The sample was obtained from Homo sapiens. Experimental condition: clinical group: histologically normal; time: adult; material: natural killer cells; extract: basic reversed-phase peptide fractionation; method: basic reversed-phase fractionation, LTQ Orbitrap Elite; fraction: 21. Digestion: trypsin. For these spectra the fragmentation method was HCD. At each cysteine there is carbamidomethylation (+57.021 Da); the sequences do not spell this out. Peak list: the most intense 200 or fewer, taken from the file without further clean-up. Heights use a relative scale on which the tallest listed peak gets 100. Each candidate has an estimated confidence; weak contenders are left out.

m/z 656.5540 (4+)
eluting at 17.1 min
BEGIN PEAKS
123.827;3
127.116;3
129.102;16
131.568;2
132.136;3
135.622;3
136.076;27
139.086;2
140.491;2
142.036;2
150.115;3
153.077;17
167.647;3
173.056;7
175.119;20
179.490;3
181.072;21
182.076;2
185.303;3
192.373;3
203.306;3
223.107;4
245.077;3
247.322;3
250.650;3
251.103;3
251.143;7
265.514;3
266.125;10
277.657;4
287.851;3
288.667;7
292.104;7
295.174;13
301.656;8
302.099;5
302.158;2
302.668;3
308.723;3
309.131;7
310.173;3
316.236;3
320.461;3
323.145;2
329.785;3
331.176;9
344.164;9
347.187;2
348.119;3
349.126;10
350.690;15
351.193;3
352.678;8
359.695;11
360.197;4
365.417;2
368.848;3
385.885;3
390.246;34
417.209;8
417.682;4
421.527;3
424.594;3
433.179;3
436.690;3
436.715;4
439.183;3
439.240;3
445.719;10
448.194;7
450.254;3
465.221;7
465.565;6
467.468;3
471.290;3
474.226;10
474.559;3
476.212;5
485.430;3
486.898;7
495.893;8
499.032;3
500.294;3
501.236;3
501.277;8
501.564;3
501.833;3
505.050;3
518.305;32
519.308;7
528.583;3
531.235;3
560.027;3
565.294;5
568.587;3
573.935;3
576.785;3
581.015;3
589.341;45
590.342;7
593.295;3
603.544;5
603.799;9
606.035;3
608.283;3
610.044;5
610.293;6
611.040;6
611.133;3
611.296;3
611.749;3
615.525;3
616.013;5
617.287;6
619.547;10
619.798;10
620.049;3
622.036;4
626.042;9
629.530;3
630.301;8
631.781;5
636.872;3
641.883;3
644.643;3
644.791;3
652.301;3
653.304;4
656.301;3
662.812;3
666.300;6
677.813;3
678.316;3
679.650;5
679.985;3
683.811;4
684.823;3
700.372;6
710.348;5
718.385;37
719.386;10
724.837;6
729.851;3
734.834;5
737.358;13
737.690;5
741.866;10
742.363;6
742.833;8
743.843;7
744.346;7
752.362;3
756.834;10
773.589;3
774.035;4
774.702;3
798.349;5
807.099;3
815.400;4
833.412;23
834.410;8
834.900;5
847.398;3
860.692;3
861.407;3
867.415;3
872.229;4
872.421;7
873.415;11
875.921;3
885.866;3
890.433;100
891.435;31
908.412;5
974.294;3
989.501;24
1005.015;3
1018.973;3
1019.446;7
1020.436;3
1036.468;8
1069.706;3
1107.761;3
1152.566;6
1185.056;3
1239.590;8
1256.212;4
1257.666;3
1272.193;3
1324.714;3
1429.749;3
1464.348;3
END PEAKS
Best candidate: [+43.0058]-HQGVMVGMGQKDCYVGDEAQSKR (confidence 99%)
Calculated monoisotopic mass: 2622.1737 Da
Precursor error: +5.0 ppm
Protein match: Beta-actin-like protein 2 (ACTBL2, Q562R1)
Peak annotations:
imm. Y	136.076
a1	153.077
int GD	173.056
y1	175.119
b1	181.072
b1+i	182.076
int DE	245.077
y4-H2O²⁺	250.650
y4-NH3²⁺	251.143
b2-NH3	292.104
y5²⁺	295.174
int GDE	302.099
b2	309.131
b3-NH3	349.126
y6-H2O²⁺	350.690
y6-H2O²⁺+i	351.193
y6²⁺	359.695
y6²⁺+i	360.197
y3	390.246
y7²⁺	417.209
y8-H2O²⁺	436.715
y8²⁺	445.719
b4-NH3	448.194
b4	465.221
y4-H2O	500.294
y4-NH3	501.277
y4	518.305
y4+i	519.308
y10²⁺	576.785
y5	589.341
y5+i	590.342
prec-NH3⁴⁺	652.301
y6-H2O	700.372
y6	718.385
y6+i	719.386
y7-H2O	815.400
y7	833.412
y7+i	834.410
y8-H2O	872.421
y8-NH3	873.415
y8	890.433
y8+i	891.435
y9	989.501
y10	1152.566